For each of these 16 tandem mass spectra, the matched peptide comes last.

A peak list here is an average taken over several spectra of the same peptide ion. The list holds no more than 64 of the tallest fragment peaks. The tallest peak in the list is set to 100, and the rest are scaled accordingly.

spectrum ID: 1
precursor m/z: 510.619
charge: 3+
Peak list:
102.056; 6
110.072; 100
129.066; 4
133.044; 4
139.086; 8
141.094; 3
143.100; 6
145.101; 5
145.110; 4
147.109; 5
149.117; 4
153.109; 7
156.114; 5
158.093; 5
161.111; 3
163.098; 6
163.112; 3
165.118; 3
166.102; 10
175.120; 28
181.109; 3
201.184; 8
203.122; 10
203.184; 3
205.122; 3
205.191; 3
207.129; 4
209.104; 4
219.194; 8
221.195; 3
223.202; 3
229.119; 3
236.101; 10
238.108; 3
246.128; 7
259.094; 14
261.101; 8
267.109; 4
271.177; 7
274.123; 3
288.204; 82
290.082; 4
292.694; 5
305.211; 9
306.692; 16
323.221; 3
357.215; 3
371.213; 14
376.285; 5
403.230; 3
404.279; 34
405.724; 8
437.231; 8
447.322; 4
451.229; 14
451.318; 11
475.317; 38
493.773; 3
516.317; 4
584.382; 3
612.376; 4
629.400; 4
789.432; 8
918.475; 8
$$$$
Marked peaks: y1 +R 175.120 | y2 +I 288.204 | y3 +D 403.230 | y4 +L 516.317 | y5 +I 629.400 | y6 +C(+57.02) 789.432 | y7 +E 918.475 | b1 +(+304.21)-V 404.279 | b2 +A 475.317 | b3 +H 612.376 | b3 2+ 306.692 | b4 2+ +E 371.213 | b5 2+ +C(+57.02) 451.229 | y1-NH3 158.093 | y2-NH3 271.177 | a1 376.285 | a2 447.322 | a3 584.382 | int(AH-CO) 181.109 | int(AH) 209.104 | int(LD) 229.119 | int(C(+57.02)I-CO) 246.128 | int(HE) 267.109 | int(C(+57.02)I) 274.123 | int(EC(+57.02)) 290.082 | immonium E 102.056 | immonium H 110.072 | immonium C(cam) 133.044 | intact tag 305.211
Leading candidate: (+304.21)-VAHEC(+57.02)ILDIR
Estimated confidence: firm, 99%
Alternative assignments: -
Cleavages seen: 9 of 9
Protein: Glycine dehydrogenase (decarboxylating) (gcvP, P33195)
Species: Escherichia coli

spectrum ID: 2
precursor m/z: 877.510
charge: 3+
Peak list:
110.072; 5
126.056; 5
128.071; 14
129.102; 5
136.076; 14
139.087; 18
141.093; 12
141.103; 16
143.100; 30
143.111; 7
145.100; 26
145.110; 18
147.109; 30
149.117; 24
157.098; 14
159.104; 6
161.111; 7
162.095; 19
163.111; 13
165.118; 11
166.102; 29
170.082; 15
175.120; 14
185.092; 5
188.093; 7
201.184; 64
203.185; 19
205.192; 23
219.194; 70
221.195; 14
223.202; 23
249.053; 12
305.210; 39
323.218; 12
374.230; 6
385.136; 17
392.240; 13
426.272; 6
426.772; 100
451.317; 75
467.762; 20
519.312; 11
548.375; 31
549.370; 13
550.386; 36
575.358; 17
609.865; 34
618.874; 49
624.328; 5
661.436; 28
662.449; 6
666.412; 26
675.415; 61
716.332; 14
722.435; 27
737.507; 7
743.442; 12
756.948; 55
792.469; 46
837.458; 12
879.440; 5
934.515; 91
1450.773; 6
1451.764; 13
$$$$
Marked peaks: y1 +K(+304.21) 451.317 | y2 +V 550.386 | y4 +GD 722.435 | y5 +D 837.458 | y6 +P 934.515 | y6 2+ 467.762 | b1 +(+304.21)-K(+304.21) 737.507 | b2 2+ +D 426.772 | b5 2+ +PSL 575.358 | b6 2+ +S 618.874 | b7 2+ +L 675.415 | b8 2+ +Y 756.948 | b9 2+ +A 792.469 | b6-H2O 2+ 609.865 | b7-H2O 2+ 666.412 | int(PS-CO) 157.098 | int(PS) 185.092 | int(PDGD) 385.136 | immonium Y 136.076 | intact tag 305.210
Leading candidate: (+304.21)-K(+304.21)DPSLSLYAIPDGDVK(+304.21)
Estimated confidence: firm, 99%
Alternative assignments: -
Cleavages seen: 12 of 15
Protein: Catalase HPII (katE, P21179)
Species: Escherichia coli

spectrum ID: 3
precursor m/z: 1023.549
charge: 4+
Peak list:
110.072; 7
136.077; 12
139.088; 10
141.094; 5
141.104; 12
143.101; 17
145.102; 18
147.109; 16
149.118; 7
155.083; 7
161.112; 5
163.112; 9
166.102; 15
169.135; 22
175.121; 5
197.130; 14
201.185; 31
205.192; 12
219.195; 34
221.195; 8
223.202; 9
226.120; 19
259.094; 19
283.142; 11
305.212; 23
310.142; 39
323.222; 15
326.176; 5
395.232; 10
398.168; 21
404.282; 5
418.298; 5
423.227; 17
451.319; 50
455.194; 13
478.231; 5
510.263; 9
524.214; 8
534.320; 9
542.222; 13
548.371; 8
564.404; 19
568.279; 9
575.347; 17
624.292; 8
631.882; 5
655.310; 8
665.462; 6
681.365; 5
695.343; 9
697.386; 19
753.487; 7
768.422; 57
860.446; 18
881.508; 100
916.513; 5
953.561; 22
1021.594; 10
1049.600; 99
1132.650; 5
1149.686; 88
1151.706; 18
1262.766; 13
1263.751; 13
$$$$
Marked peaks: y1 +K(+304.21) 451.319 | y2 +L 564.404 | y6 953.561 | y8 +PV 1149.686 | y8 2+ 575.347 | y9 +L 1262.766 | y9 2+ 631.882 | b2 +(+304.21)-QT 534.320 | b3 +Y 697.386 | b4 +A 768.422 | b5 +L 881.508 | b7 +PA 1049.600 | y8-NH3 1132.650 | a7 1021.594 | int(GP) 155.083 | int(PV-CO) 169.135 | int(PV) 197.130 | int(PQ) 226.120 | int(GPQ) 283.142 | int(PPD) 310.142 | int(PDL) 326.176 | int(PQGD) 398.168 | int(PPDL) 423.227 | int(PAPPD) 478.231 | int(PPDLS) 510.263 | immonium Y 136.077 | intact tag 305.212 | y9 iso1 1263.751
Leading candidate: (+304.21)-QTYALPAPPDLSGGAGTSSVSGPQGDILPVSNSTLK(+304.21)
Estimated confidence: good, 90%
Alternative assignments: -
Cleavages seen: 10 of 35
Protein: Endolytic peptidoglycan transglycosylase RlpA (rlpA, P10100)
Species: Escherichia coli

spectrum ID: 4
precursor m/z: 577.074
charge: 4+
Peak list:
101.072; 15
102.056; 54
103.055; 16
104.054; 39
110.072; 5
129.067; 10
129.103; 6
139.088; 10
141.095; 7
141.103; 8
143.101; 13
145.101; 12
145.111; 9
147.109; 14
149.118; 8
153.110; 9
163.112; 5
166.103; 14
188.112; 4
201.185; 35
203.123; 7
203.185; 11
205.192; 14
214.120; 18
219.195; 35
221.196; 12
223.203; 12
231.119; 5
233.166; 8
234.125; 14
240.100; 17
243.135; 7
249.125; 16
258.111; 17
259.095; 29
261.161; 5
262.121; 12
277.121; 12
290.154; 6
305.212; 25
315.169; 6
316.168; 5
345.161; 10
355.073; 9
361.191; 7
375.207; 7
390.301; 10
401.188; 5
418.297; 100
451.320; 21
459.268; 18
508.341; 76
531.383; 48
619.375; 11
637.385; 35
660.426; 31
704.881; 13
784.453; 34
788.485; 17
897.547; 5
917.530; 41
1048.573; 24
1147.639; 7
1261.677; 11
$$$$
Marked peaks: y1 +K(+304.21) 451.320 | y2 +G 508.341 | y3 +E 637.385 | y4 +F 784.453 | b1 +(+304.21)-L 418.297 | b2 +L 531.383 | b3 +E 660.426 | b4 +Q 788.485 | b5 +E 917.530 | b6 +M 1048.573 | b7 +V 1147.639 | b8 +N 1261.677 | y3-H2O 619.375 | a1 390.301 | int(MV-CO) 203.123 | int(VN) 214.120 | int(MV) 231.119 | int(FL-CO) 233.166 | int(NF-CO) 234.125 | int(EQ-H2O) 240.100 | int(LE) 243.135 | int(FE-CO) 249.125 | int(EQ) 258.111 | int(FL) 261.161 | int(NF) 262.121 | int(FE) 277.121 | int(MVN) 345.161 | int(VNF) 361.191 | int(NFL) 375.207 | immonium Q 101.072 | immonium E 102.056 | immonium M 104.054 | intact tag 305.212
Leading candidate: (+304.21)-LLEQEMVNFLFEGK(+304.21)
Estimated confidence: firm, 99%
Alternative assignments: -
Cleavages seen: 12 of 13
Protein: Probable Fe(2+)-trafficking protein (yggX, P0A8P3)
Species: Escherichia coli

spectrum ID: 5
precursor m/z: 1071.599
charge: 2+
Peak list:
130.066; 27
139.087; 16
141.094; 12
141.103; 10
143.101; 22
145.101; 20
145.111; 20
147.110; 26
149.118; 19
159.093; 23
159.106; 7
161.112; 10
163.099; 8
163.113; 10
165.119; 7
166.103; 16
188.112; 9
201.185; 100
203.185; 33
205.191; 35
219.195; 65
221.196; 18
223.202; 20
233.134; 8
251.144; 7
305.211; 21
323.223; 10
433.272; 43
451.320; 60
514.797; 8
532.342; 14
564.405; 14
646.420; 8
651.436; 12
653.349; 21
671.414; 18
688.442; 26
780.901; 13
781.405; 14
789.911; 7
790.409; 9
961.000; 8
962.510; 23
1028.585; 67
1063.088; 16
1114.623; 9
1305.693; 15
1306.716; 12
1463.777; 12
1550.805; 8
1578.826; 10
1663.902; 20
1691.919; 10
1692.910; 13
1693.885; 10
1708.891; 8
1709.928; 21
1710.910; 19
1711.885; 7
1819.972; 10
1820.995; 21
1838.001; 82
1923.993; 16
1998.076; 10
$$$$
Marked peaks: y1 +K(+304.21) 451.320 | y2 +L 564.405 | y3 +S 651.436 | y6 +YNW 1114.623 | y12 1709.928 | b1 +(+304.21)-Q 433.272 | b2 +V 532.342 | b3 +R 688.442 | b7 1028.585 | b7 2+ 514.797 | b9 +YN 1305.693 | b9 2+ 653.349 | b11 2+ +WS 789.911 | y12-NH3 1692.910 | b3-NH3 671.414 | b11-H2O 2+ 780.901 | precursor-NH3 2+ 1063.088 | immonium W 159.093 | intact tag 305.211 | b11-H2O 2+ iso1 781.405 | b11 2+ iso1 790.409 | b9 iso1 1306.716 | y12-NH3 iso1 1693.885 | y12 iso1 1710.910 | y12 iso2 1711.885
Leading candidate: (+304.21)-QVRPGADYNWSLK(+304.21)
Estimated confidence: firm, 99%
Alternative assignments: -
Cleavages seen: 8 of 12
Protein: Lipoyl synthase (lipA, P60716)
Species: Escherichia coli

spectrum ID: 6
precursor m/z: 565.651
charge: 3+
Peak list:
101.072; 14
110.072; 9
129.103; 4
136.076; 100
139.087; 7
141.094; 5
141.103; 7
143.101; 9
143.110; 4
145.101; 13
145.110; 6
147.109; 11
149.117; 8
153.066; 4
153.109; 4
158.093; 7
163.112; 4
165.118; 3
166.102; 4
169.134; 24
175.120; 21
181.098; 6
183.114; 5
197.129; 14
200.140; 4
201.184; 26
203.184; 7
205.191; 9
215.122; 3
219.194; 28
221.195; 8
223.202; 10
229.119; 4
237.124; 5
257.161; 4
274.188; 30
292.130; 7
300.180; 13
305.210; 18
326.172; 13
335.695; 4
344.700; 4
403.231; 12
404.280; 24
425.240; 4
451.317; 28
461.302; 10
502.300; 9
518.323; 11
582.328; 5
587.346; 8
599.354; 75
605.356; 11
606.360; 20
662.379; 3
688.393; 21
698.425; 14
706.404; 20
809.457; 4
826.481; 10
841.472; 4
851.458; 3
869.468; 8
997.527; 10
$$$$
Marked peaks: y1 +R 175.120 | y2 +V 274.188 | y3 +E 403.231 | y4 +V 502.300 | y5 +P 599.354 | y5 2+ 300.180 | y6 +V 698.425 | y7 +Q 826.481 | b1 +(+304.21)-V 404.280 | b2 +G 461.302 | b3 +G 518.323 | b4 +S 605.356 | b5 +T 706.404 | b6 +Y 869.468 | b7 +Q 997.527 | y1-NH3 158.093 | y2-NH3 257.161 | y5-NH3 582.328 | y7-NH3 809.457 | b4-H2O 587.346 | b5-H2O 688.393 | b6-H2O 851.458 | a6 841.472 | int(VP-CO) 169.134 | int(VP) 197.129 | int(VE) 229.119 | int(YQ) 292.130 | int(PVE) 326.172 | int(VPVE) 425.240 | immonium Q 101.072 | immonium Y 136.076 | intact tag 305.210
Leading candidate: (+304.21)-VGGSTYQVPVEVR
Estimated confidence: firm, 99%
Alternative assignments: -
Cleavages seen: 12 of 12
Protein: Small ribosomal subunit protein uS7 (rpsG, P02359)
Species: Escherichia coli

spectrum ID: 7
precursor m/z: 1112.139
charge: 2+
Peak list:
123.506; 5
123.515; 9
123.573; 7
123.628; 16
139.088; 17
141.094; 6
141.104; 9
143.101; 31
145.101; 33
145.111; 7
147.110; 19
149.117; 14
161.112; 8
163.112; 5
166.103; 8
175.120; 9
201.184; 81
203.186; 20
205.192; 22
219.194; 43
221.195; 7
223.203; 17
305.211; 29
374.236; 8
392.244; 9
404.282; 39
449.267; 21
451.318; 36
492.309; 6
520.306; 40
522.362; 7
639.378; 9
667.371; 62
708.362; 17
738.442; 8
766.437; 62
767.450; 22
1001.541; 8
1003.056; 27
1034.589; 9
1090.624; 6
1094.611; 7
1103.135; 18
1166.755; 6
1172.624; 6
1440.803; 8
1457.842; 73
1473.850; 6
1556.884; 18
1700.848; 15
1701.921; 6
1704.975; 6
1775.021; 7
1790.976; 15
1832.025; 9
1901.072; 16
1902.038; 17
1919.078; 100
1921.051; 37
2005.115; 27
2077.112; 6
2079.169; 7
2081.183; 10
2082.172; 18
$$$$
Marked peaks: y1 +K(+304.21) 451.318 | y2 +A 522.362 | y7 1034.589 | y11 1457.842 | y12 +V 1556.884 | y14 +AF 1775.021 | y15 +G 1832.025 | b1 +(+304.21)-S 392.244 | b2 +G 449.267 | b3 +A 520.306 | b4 +F 667.371 | b5 +V 766.437 | b14 1701.921 | y11-NH3 1440.803 | a3 492.309 | a4 639.378 | a5 738.442 | precursor-H2O 2+ 1103.135 | intact tag 305.211 | b5 iso1 767.450
Leading candidate: (+304.21)-SGAFVPGIRPGEQTAK(+304.21)
Estimated confidence: firm, 99%
Alternative assignments: -
Cleavages seen: 8 of 15
Protein: Protein translocase subunit SecY (secY, P0AGA2)
Species: Escherichia coli

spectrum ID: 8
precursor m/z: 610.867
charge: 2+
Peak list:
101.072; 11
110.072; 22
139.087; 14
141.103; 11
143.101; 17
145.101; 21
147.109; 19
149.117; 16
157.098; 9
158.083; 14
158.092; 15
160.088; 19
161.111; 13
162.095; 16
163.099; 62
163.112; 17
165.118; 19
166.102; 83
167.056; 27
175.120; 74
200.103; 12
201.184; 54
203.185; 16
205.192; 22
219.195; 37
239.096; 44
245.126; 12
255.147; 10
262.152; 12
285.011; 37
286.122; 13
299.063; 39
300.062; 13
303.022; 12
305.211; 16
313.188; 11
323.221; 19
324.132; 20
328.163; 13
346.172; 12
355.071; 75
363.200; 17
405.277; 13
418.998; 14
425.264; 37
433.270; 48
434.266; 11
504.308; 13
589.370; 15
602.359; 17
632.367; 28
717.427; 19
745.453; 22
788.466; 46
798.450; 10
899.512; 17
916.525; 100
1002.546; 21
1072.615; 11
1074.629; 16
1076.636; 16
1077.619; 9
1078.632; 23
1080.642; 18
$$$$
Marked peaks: y1 +R 175.120 | y2 +S 262.152 | y3 +T 363.200 | y5 +LI 589.370 | y6 +Q 717.427 | y7 +A 788.466 | b1 +(+304.21)-Q 433.270 | b2 +A 504.308 | b3 +Q 632.367 | b4 +L 745.453 | y1-NH3 158.092 | y2-NH3 245.126 | y3-NH3 346.172 | a1 405.277 | precursor-NH3 2+ 602.359 | int(AQL) 313.188 | immonium Q 101.072 | intact tag 305.211 | b1 iso1 434.266
Leading candidate: (+304.21)-QAQLITSR
Estimated confidence: firm, 99%
Alternative assignments: -
Cleavages seen: 7 of 7
Protein: L-cystine transport system permease protein TcyL (tcyL, P0AFT2)
Species: Escherichia coli

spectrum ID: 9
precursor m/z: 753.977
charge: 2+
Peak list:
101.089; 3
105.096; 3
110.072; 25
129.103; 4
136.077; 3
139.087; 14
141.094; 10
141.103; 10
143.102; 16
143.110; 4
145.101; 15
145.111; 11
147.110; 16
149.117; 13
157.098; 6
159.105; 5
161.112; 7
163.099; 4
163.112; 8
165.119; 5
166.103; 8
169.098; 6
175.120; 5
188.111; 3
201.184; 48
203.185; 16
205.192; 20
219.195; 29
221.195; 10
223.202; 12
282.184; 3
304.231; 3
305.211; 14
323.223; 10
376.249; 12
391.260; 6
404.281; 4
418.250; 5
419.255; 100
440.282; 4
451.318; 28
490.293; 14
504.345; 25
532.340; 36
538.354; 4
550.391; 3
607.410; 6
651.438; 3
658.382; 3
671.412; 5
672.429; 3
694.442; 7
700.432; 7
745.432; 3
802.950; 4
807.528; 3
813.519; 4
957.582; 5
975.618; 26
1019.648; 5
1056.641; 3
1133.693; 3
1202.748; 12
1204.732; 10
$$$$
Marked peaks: y1 +K(+304.21) 451.318 | y2 +V 550.391 | y3 +G 607.410 | y4 +S 694.442 | y5 +L 807.528 | y7 +PA 975.618 | b1 +(+304.21)-N 419.255 | b2 +I 532.340 | b4 +PA 700.432 | b5 +L 813.519 | b7 +SG 957.582 | b8 +V 1056.641 | a1 391.260 | a2 504.345 | a4 672.429 | int(IPA) 282.184 | intact tag 305.211
Leading candidate: (+304.21)-NIPALSGVK(+304.21)
Estimated confidence: firm, 99%
Alternative assignments: -
Cleavages seen: 7 of 8
Protein: N-acetylneuraminate lyase (nanA, P0A6L4)
Species: Escherichia coli

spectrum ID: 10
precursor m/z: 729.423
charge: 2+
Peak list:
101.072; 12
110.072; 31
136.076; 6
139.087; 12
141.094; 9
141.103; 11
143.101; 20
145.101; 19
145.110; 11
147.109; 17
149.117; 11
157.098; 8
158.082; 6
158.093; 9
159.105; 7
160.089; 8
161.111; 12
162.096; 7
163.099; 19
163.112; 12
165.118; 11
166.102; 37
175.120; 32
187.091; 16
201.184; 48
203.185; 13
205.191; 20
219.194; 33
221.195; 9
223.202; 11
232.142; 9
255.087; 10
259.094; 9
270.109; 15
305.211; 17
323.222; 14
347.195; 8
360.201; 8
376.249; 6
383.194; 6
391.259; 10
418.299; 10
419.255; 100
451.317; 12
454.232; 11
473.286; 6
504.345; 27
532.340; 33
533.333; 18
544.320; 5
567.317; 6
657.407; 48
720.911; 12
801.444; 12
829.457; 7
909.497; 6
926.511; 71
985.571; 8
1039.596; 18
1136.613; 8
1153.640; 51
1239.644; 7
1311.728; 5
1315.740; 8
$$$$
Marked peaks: y1 +R 175.120 | y2 +G 232.142 | y3 +Q 360.201 | y4 +I 473.286 | y5 +A 544.320 | y6 +L 657.407 | y8 +GD 829.457 | y9 +P 926.511 | y10 +L 1039.596 | b1 +(+304.21)-N 419.255 | b2 +L 532.340 | b5 +PGD 801.444 | b7 +LA 985.571 | y1-NH3 158.093 | a1 391.259 | a2 504.345 | precursor-NH3 2+ 720.911 | int(PGD) 270.109 | int(LPGD) 383.194 | int(PGDLA) 454.232 | int(PGDLAI) 567.317 | immonium Q 101.072 | intact tag 305.211
Leading candidate: (+304.21)-NLPGDLAIQGR
Estimated confidence: firm, 99%
Alternative assignments: -
Cleavages seen: 9 of 10
Protein: Fatty acid metabolism regulator protein (fadR, P0A8V6)
Species: Escherichia coli

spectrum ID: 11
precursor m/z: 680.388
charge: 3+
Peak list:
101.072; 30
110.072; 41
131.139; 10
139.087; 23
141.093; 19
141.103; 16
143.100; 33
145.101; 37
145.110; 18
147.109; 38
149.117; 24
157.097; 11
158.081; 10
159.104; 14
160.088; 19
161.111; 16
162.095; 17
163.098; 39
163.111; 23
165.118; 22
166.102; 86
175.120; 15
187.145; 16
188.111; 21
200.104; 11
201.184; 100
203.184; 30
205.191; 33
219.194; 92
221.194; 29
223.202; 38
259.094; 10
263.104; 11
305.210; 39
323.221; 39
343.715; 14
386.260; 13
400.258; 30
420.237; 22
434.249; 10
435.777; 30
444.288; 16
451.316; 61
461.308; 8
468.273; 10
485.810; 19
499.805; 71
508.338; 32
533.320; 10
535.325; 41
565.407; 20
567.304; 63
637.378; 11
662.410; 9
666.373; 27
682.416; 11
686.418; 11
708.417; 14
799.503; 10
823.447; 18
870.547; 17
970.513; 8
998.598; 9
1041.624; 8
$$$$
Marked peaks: y1 +K(+304.21) 451.316 | y2 +G 508.338 | y3 +E 637.378 | y4 +A 708.417 | y5 +D 823.447 | y6 +F 970.513 | b1 +(+304.21)-R 461.308 | b4 +GPA 686.418 | b4 2+ 343.715 | b5 +I 799.503 | b5 2+ 400.258 | b6 +A 870.547 | b6 2+ 435.777 | b7 +Q 998.598 | b7 2+ 499.805 | b8 2+ +A 535.325 | b10 2+ +FD 666.373 | immonium Q 101.072 | intact tag 305.210
Leading candidate: (+304.21)-RGPAIAQAFDAEGK(+304.21)
Estimated confidence: firm, 99%
Alternative assignments: -
Cleavages seen: 11 of 13
Protein: Glycine--tRNA ligase beta subunit (glyS, P00961)
Species: Escherichia coli

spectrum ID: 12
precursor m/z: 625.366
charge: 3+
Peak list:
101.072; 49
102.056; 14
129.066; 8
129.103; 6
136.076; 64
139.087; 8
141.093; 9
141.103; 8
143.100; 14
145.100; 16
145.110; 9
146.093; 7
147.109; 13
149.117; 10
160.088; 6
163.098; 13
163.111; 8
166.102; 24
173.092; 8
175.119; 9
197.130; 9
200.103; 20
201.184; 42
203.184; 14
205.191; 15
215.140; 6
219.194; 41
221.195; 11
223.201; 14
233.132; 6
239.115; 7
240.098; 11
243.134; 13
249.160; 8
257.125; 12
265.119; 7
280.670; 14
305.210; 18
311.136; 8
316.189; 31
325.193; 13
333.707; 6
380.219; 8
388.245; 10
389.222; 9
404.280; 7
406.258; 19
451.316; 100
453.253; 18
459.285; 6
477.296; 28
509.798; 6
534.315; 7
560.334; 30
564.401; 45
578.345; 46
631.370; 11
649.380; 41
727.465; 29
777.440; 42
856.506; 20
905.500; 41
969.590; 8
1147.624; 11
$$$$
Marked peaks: y1 +K(+304.21) 451.316 | y2 +L 564.401 | y3 +Y 727.465 | y4 +E 856.506 | y5 +L 969.590 | b1 +(+304.21)-T 406.258 | b2 +A 477.296 | b3 +T 578.345 | b4 +A 649.380 | b5 +Q 777.440 | b6 +Q 905.500 | b8 +LE 1147.624 | b2-H2O 459.285 | b3-H2O 560.334 | b4-H2O 631.370 | int(AT-CO) 145.100 | int(AT) 173.092 | int(AQ) 200.103 | int(LE-CO) 215.140 | int(LE) 243.134 | int(QQ) 257.125 | immonium Q 101.072 | immonium E 102.056 | immonium Y 136.076 | intact tag 305.210
Leading candidate: (+304.21)-TATAQQLEYLK(+304.21)
Estimated confidence: firm, 99%
Alternative assignments: -
Cleavages seen: 10 of 10
Protein: Adenine phosphoribosyltransferase (apt, P69503)
Species: Escherichia coli

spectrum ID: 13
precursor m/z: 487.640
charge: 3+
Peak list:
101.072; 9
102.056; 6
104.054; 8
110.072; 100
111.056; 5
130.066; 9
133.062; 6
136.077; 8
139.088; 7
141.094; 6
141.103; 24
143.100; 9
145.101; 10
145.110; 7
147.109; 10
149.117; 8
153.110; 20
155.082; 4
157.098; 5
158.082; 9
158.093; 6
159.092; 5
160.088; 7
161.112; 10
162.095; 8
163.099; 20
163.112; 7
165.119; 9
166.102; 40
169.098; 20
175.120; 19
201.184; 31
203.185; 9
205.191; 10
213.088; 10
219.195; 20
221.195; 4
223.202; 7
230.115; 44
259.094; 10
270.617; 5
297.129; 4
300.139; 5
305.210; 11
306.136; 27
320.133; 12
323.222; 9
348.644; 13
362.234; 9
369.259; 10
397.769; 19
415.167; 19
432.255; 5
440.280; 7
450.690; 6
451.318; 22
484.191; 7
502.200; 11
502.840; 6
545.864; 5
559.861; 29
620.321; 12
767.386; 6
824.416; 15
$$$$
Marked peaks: y1 +N 133.062 | y2 +P 230.115 | b1 2+ +(+304.21)-K(+304.21) 369.259 | b2 2+ +G 397.769 | b4 2+ +PL 502.840 | b5 2+ +N 559.861 | y2-NH3 213.088 | intact tag 305.210
Leading candidate: (+304.21)-K(+304.21)GPLNLPN
Estimated confidence: good, 90%
Alternative assignments: -
Cleavages seen: 6 of 7
Protein: Phosphopentomutase (deoB, P0A6K6)
Species: Escherichia coli

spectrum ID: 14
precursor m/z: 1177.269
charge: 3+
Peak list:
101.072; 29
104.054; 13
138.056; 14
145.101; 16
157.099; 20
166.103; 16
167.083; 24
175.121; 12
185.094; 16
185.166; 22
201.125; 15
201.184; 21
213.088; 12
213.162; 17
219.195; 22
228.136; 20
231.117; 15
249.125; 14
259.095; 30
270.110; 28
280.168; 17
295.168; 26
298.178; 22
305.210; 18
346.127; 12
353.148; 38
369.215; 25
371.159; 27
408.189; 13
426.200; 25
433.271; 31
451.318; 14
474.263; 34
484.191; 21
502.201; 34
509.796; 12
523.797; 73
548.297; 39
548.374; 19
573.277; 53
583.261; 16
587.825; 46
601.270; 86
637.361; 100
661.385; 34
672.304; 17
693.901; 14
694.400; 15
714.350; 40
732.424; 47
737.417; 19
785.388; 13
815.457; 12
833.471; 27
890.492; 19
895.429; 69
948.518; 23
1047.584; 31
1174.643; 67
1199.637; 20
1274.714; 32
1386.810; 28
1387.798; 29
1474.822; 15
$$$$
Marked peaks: y2 +IY 295.168 | y8 895.429 | b1 +(+304.21)-Q 433.271 | b2 +D 548.297 | b3 +L 661.385 | b4 +A 732.424 | b5 +T 833.471 | b6 +G 890.492 | b9 +GVQ 1174.643 | b11 +VL 1386.810 | b5-H2O 815.457 | int(PN(+0.98)G) 270.110 | int(PSL-H2O) 280.168 | int(PSL) 298.178 | int(DET) 346.127 | int(PSLA) 369.215 | int(PN(+0.98)GT) 371.159 | int(PN(+0.98)GTM) 502.201 | int(PN(+0.98)GTMV) 601.270 | immonium Q 101.072 | immonium M 104.054 | intact tag 305.210 | b11 iso1 1387.798
Leading candidate: (+304.21)-QDLATGGVQVLSSTFLDETPSLAPN(+0.98)GTMVIY
Estimated confidence: good, 90%
Alternative assignments: -
Cleavages seen: 10 of 30
Protein: Tol-Pal system protein TolB (tolB, P0A855)
Species: Escherichia coli

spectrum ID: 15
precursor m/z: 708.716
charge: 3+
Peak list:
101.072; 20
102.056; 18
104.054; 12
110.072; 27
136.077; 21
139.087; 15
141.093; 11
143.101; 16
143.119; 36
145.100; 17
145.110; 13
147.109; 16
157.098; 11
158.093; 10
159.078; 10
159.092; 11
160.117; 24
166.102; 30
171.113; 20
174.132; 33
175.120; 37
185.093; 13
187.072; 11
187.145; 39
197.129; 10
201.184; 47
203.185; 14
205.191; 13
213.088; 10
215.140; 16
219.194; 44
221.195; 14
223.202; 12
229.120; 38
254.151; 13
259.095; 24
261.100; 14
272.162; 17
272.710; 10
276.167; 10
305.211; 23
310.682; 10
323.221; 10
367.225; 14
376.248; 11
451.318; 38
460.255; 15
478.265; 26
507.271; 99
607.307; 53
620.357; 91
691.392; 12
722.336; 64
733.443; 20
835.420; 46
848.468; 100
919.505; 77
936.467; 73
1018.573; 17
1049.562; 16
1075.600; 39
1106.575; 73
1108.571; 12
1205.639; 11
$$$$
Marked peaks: y1 +R 175.120 | y2 +T 276.167 | y4 +TT 478.265 | y5 +E 607.307 | y6 +D 722.336 | y7 +L 835.420 | y8 +T 936.467 | y9 +I 1049.562 | y10 +G 1106.575 | y11 +V 1205.639 | b2 +(+304.21)-SD 507.271 | b3 +I 620.357 | b4 +L 733.443 | b5 +N(+0.98) 848.468 | b6 +A 919.505 | b7 +V 1018.573 | b8 +G 1075.600 | y1-NH3 158.093 | y4-H2O 460.255 | int(AV-CO) 143.119 | int(VG) 157.098 | int(N(+0.98)A-CO) 159.078 | int(AV) 171.113 | int(N(+0.98)A) 187.072 | int(IT-CO) 187.145 | int(IT-H2O) 197.129 | int(IT) 215.140 | int(DI) 229.120 | int(GIT-H2O) 254.151 | int(GIT) 272.162 | immonium E 102.056 | intact tag 305.211
Leading candidate: (+304.21)-SDILN(+0.98)AVGITLDETTTR
Estimated confidence: firm, 99%
Alternative assignments: -
Cleavages seen: 14 of 16
Protein: Glycine dehydrogenase (decarboxylating) (gcvP, P33195)
Species: Escherichia coli

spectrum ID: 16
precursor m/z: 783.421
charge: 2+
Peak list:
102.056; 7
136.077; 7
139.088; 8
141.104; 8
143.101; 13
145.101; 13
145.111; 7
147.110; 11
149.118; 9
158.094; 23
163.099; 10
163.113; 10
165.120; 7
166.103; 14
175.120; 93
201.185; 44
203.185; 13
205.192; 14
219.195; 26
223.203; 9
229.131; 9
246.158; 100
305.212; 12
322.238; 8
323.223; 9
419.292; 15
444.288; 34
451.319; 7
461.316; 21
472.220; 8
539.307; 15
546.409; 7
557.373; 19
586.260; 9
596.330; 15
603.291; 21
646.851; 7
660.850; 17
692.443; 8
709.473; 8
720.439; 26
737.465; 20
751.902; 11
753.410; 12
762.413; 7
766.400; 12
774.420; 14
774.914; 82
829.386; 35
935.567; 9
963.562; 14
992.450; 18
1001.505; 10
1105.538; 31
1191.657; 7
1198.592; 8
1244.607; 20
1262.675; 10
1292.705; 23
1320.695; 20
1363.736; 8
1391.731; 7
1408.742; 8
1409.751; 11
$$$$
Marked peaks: y1 +R 175.120 | y2 +A 246.158 | y5 +NNE 603.291 | y7 +PE 829.386 | y8 +Y 992.450 | y9 +L 1105.538 | b1 +(+304.21)-R 461.316 | b3 +LY 737.465 | b5 +PE 963.562 | b6 2+ +N 539.307 | b7 +N 1191.657 | b7 2+ 596.330 | b8 +E 1320.695 | b8 2+ 660.850 | b9 +A 1391.731 | y1-NH3 158.094 | y2-NH3 229.131 | y4-NH3 472.220 | y5-NH3 586.260 | b2-NH3 557.373 | b3-NH3 720.439 | a2 546.409 | a3 709.473 | a5 935.567 | a8 1292.705 | a9 1363.736 | precursor-H2O 2+ 774.420 | precursor-NH3 2+ 774.914 | immonium E 102.056 | immonium Y 136.077 | intact tag 305.212
Leading candidate: (+304.21)-RLYPENNEAR
Estimated confidence: firm, 99%
Alternative assignments: -
Cleavages seen: 8 of 9
Protein: PTS system mannose-specific EIID component (manZ, P69805)
Species: Escherichia coli

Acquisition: Sample origin: Escherichia coli. Fragmentation: HCD.